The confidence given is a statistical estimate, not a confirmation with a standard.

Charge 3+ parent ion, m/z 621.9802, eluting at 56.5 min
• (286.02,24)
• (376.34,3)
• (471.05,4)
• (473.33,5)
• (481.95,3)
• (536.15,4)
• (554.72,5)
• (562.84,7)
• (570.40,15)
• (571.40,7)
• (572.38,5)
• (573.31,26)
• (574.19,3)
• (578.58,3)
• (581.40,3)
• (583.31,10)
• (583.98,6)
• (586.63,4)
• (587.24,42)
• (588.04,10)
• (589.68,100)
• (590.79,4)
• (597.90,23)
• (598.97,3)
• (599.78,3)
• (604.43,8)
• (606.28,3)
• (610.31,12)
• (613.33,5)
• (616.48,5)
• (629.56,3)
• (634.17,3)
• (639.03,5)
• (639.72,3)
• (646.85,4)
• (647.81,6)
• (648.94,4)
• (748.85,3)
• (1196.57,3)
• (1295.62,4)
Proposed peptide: [TMT6plex]-SPGTPAGEGSGS[Phospho]PPK[TMT6plex]
P(correct): 75%
Alternatives: [TMT6plex]-SPGTPAGEGS[Phospho]GSPPK[TMT6plex] - 20%
Source protein: Alpha-adducin (Add1, Q9QYC0)
Position in protein: 355-369
Measured neutral mass: 1862.919 Da
Fragment assignments under the best match: [(286.02, "y3++"), (376.34, "y1"), (473.33, "y2"), (562.84, "y9++"), (570.40, "y3"), (571.40, "y3 13C"), (589.68, "p-H3PO4+++"), (597.90, "y11-H3PO4++"), (646.85, "y11++"), (1196.57, "b12-H3PO4"), (1295.62, "y12-H3PO4")]

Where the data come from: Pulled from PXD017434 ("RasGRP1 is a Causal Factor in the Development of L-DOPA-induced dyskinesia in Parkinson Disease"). Origin (species): Mus musculus. The study asks how striatal RasGRP1 contributes to L-DOPA-induced dyskinesia in a 6-hydroxydopamine lesioned mouse model of Parkinson disease. Striatum from wild type and RasGRP1 knockout mice treated with L-DOPA was analysed by TMT-labelled phosphoproteomics, with both genotypes multiplexed in each plex. The sample: material: striatum; treatment: L-DOPA; extract: phosphopeptide enrichment (Fe-NTA). Protease for the digest: trypsin. MS2 spectra: CID, acquired on Orbitrap Fusion. Fragments were measured at unit resolution, so match them within 0.5 m/z.